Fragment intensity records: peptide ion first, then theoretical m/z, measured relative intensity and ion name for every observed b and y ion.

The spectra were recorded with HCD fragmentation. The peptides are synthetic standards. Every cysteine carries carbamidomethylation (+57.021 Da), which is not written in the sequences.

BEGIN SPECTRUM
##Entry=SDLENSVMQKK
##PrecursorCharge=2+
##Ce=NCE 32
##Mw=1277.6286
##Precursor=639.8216
Ion m/z    Abundance  label
--------------------------------
147.11     21         y1+
203.07     44         b2+
275.21     33         y2+
316.15     49         b3+
403.27     18         y3+
417.73     9          y7++
445.19     13         b4+
482.25     13         y8++
534.31     49         y4+
538.79     47         y9++
559.24     3          b5+
596.31     12         y10++
633.38     24         y5+
646.27     8          b6+
720.41     47         y6+
834.45     100        y7+
963.49     75         y8+
1076.58    15         y9+
END SPECTRUM

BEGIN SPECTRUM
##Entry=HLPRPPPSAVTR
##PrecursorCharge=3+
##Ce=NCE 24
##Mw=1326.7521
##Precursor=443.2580
Ion m/z    Abundance  label
--------------------------------
175.12     1          y1+
251.15     26         b2+
252.66     1          b4++
276.17     1          y2+
301.18     1          b5++
349.71     1          b6++
364.21     1          y7++
375.24     1          y3+
398.23     1          b7++
412.73     2          y8++
441.75     1          b8++
446.27     1          y4+
477.27     1          b9++
490.79     1          y9++
504.30     1          b4+
526.80     1          b10++
533.30     1          y5+
539.31     100        y10++
577.33     1          b11++
595.85     15         y11++
630.36     1          y6+
727.41     1          y7+
824.46     4          y8+
END SPECTRUM

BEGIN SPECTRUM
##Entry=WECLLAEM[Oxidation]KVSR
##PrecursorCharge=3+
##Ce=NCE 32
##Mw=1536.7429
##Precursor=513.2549
Ion m/z    Abundance  label
--------------------------------
175.12     33         y1+
245.16     8          y4++
262.15     39         y2+
316.13     41         b2+
318.68     35         y5++
361.22     70         y3+
383.20     11         y6++
418.72     51         y7++
475.26     61         y8++
476.16     17         b3+
489.31     56         y4+
531.80     42         y9++
589.24     3          b4+
611.82     90         y10++
636.35     41         y5+
676.34     58         y11++
765.39     54         y6+
836.43     100        y7+
949.51     65         y8+
1062.60    11         y9+
END SPECTRUM

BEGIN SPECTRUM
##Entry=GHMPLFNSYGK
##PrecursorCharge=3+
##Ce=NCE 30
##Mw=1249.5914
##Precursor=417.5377
Ion m/z    Abundance  label
--------------------------------
147.11     29         y1+
195.09     51         b2+
204.13     53         y2+
326.13     100        b3+
367.20     35         y3+
423.18     38         b4+
454.23     46         y4+
536.26     68         b5+
568.27     60         y5+
683.33     7          b6+
715.34     24         y6+
END SPECTRUM

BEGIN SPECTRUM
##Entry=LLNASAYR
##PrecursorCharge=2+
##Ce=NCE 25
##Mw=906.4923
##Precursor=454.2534
Ion m/z    Abundance  label
--------------------------------
175.12     2          y1+
227.18     25         b2+
284.15     1          y5++
338.18     2          y2+
341.17     2          y6++
341.22     6          b3+
397.71     3          y7++
409.22     5          y3+
412.26     2          b4+
496.25     18         y4+
499.29     1          b5+
567.29     18         y5+
570.32     1          b6+
681.33     100        y6+
794.42     10         y7+
END SPECTRUM

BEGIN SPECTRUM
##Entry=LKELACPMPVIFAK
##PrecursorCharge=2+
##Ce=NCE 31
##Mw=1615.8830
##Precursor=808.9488
Ion m/z    Abundance  label
--------------------------------
147.11     26         y1+
218.15     18         y2+
242.19     44         b2+
365.22     40         y3+
371.23     39         b3+
478.30     18         y4+
484.31     17         b4+
555.35     19         b5+
674.42     46         y6+
715.38     19         b6+
752.41     19         y13++
805.46     9          y7+
902.52     100        y8+
943.47     8          b8+
1062.55    57         y9+
1133.58    56         y10+
1139.60    25         b10+
1246.67    39         y11+
1252.68    16         b11+
1375.71    41         y12+
END SPECTRUM

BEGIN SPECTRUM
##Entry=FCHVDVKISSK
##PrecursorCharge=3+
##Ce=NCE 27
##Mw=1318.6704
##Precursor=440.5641
Ion m/z    Abundance  label
--------------------------------
147.11     8          y1+
217.63     1          y4++
234.14     10         y2+
281.68     9          y5++
308.11     11         b2+
321.18     21         y3+
330.13     5          b5++
331.22     100        y6++
388.73     4          y7++
434.26     53         y4+
438.26     12         y8++
443.72     2          b7++
445.17     16         b3+
500.26     2          b8++
506.79     73         y9++
543.77     1          b9++
544.23     6          b4+
562.36     20         y5+
586.81     46         y10++
659.26     60         b5+
661.42     5          y6+
758.33     11         b6+
776.45     13         y7+
875.52     8          y8+
886.42     2          b7+
999.51     1          b8+
END SPECTRUM

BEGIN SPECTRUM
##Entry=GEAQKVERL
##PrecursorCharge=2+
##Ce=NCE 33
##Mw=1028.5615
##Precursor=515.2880
Ion m/z    Abundance  label
--------------------------------
132.10     1          y1+
187.07     61         b2+
258.11     21         b3+
288.20     14         y2+
322.71     9          y5++
386.17     8          b4+
386.74     6          y6++
417.25     31         y3+
422.26     55         y7++
449.74     15         b8++
486.78     9          y8++
514.26     1          b5+
516.31     83         y4+
613.33     7          b6+
644.41     100        y5+
742.37     3          b7+
772.47     33         y6+
843.50     42         y7+
END SPECTRUM

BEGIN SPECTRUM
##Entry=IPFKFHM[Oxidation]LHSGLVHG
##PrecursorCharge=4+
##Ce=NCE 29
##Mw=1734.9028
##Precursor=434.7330
Ion m/z    Abundance  label
--------------------------------
211.14     3          b2+
213.10     39         y2+
285.16     3          y6++
312.17     4          y3+
353.69     6          y7++
410.23     3          y8++
425.25     5          y4+
437.89     3          b11+++
459.24     2          b7++
460.24     6          y12+++
482.27     10         y5+
483.74     6          y9++
509.26     30         y13+++
541.61     100        y14+++
552.27     13         y10++
569.30     17         y6+
625.81     23         y11++
656.34     19         b11++
689.86     29         y12++
706.36     20         y7+
763.39     18         y13++
819.45     4          y8+
966.48     3          y9+
END SPECTRUM

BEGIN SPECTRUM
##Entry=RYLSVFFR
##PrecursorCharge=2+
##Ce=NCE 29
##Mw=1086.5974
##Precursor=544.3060
Ion m/z    Abundance  label
--------------------------------
175.12     100        y1+
320.17     5          b2+
322.19     5          y2+
433.26     5          b3+
469.26     5          y3+
520.29     10         b4+
568.32     4          y4+
619.36     45         b5+
655.36     21         y5+
766.42     88         b6+
768.44     38         y6+
913.49     57         b7+
931.50     82         y7+
END SPECTRUM